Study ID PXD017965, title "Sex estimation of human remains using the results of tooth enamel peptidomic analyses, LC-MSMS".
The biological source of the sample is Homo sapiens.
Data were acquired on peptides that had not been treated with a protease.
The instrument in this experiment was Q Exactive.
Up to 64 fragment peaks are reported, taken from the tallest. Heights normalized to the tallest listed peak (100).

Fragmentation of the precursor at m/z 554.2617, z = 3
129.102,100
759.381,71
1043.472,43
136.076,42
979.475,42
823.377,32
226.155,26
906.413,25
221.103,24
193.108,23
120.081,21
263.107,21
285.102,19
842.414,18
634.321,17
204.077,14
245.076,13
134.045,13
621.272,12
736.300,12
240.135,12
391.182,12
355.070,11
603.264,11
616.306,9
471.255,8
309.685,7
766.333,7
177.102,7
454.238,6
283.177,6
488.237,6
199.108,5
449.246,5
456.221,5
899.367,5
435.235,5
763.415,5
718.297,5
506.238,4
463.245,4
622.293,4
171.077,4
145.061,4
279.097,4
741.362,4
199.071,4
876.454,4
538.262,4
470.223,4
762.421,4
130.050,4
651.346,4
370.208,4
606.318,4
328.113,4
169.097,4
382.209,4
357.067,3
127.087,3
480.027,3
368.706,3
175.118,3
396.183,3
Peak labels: y1 (134.045) | imm(Y) (136.076) | b2 (145.061) | y2-18 (245.076) | int(GPK) (283.177) | b4 (370.208) | y3 (391.182) | b8^2 (463.245) | b5 (471.255) | int(TEKE) (488.237) | y5-18 (603.264) | b6-18 (616.306) | y5 (621.272) | b6 (634.321) | y6-18 (718.297) | y6 (736.300) | b7 (762.421) | y7 (899.367)
Candidates, best first:
#1 SGPKTYKYDTEKED (99%)
Molecular formula: C72H109N17O28
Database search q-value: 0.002
From protein: Matrix metalloproteinase-20 (MMP20, O60882)
Position in protein: 457-470
Organism: Homo sapiens
Precursor neutral mass: 1659.763 Da